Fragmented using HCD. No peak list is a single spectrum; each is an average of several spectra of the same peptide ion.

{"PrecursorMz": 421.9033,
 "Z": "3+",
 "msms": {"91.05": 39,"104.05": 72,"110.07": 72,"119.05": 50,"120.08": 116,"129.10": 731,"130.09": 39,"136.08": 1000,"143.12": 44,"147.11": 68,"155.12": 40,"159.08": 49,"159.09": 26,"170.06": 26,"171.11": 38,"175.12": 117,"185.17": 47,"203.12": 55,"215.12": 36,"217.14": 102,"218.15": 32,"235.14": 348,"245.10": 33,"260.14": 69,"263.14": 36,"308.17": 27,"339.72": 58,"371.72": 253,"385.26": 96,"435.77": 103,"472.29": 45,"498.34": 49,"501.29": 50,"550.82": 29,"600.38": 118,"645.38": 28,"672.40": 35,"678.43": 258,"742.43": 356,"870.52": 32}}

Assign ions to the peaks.
immonium M = 104.05 | immonium Y = 136.08 | y1 = 175.12 | a2 = 235.14 | PM(ox) internal = 245.10 | MK internal = 260.14 | b2 = 263.14 | y6-CH4SO++ = 339.72 | y6++ = 371.72 | y3 = 385.26 | y7++ = 435.77 | y4 = 498.34 | y8++ = 501.29 | y9++ = 550.82 | y5 = 645.38 | y6-CH4SO = 678.43 | y6 = 742.43 | y7 = 870.52

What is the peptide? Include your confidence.
- YVMKPM(ox)LPIR, probability 99%